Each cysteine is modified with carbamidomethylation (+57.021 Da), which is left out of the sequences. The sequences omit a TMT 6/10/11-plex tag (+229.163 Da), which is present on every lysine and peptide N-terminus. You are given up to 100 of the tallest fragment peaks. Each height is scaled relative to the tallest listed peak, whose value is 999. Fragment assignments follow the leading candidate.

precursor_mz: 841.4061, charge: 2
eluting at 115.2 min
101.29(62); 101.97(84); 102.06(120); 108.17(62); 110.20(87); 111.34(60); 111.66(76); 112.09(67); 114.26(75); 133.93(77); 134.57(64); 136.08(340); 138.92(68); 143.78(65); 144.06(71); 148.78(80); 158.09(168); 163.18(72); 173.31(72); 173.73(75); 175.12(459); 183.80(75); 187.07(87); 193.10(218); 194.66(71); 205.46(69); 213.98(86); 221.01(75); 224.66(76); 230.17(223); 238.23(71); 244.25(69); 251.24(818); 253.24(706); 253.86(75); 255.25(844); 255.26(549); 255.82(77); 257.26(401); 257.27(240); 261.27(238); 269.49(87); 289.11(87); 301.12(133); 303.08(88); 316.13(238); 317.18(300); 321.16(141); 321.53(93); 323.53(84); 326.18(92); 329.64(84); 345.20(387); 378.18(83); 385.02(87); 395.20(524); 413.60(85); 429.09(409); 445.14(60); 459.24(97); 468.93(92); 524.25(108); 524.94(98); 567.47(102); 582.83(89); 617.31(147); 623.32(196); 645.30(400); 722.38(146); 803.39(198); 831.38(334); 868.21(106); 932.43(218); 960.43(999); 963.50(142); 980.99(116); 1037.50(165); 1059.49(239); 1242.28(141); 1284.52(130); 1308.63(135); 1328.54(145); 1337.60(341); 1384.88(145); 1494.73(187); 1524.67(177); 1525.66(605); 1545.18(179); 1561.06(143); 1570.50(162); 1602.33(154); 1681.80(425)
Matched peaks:
175.12 → y1
395.20 → y3
524.25 → y4
623.32 → y5
722.38 → y6
1037.50 → y8
1337.60 → y11
345.20 → b1
459.24 → b2
645.30 → b4
831.38 → b5
960.43 → b6
1059.49 → b7
158.09 → y1-NH3
321.16 → y2-NH3
378.18 → y3-NH3
617.31 → a4
803.39 → a5
932.43 → a6
1681.80 → prec
301.12 → int. NGE
102.06 → immonium E
112.09 → immonium R-NH3
136.08 → immonium Y
230.17 → tag ion
Suggested sequence: DNGEWEVVEGYR, 99%
Modified residues: only the fixed ones | Chemical formula: C71[13C]4H109N18[15N]O25 | Calculated monoisotopic mass: 1680.7947 Da | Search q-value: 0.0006 | Protein: Glutamate dehydrogenase (A0A3Q2DEG7) | Residues: 109-120 | Taxon: Cyprinodon variegatus

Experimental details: The analysed material came from Cyprinodon variegatus. The sample: run type: fraction series; material: liver; sex: male; TMT mix: 5 ethinyl estradiol 100 ng/L pools and 5 solvent control (DMSO) pools; time: 7 days exposure. Peptides were generated by digestion with trypsin. The mass spectrometer used for acquisition was LTQ Orbitrap Elite.